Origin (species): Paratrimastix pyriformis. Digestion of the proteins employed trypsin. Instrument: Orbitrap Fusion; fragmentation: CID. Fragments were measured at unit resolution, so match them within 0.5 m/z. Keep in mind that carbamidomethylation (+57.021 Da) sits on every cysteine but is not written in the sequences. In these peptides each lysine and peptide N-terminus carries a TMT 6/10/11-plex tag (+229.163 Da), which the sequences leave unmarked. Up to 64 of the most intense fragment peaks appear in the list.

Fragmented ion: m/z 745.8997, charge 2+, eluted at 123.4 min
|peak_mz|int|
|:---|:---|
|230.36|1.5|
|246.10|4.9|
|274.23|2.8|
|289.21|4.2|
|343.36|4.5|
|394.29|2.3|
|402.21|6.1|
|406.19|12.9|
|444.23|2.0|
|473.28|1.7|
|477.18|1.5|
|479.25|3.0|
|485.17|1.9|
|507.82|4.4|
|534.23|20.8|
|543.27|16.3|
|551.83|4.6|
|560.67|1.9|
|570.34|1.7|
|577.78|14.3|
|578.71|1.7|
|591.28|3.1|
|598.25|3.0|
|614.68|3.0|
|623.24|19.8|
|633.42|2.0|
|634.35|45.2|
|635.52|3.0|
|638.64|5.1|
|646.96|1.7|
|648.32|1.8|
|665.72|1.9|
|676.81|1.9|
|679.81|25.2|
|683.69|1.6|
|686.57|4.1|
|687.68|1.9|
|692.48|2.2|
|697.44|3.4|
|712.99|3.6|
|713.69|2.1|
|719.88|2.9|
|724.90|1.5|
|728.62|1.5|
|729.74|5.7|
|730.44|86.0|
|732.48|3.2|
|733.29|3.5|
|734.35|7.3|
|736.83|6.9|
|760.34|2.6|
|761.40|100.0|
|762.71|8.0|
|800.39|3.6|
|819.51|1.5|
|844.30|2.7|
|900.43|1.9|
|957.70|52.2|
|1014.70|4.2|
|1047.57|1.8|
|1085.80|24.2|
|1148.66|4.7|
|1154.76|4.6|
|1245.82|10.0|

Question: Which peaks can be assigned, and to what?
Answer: 761.40 b5, 730.44 y7, 957.70 b7, 1085.80 b9, 534.23 y5, 406.19 y3, 1245.82 b10, 246.10 y2, 1148.66 y11, 343.36 b1, 1014.70 b8, 591.28 b3, 444.23 b2

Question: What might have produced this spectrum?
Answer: ITM(+15.99)GLPVGACIN - 99%

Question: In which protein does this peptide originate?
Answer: 60S ribosomal protein L23 (PAPYR_3987, A0ABQ8UN69), residues 398 to 409.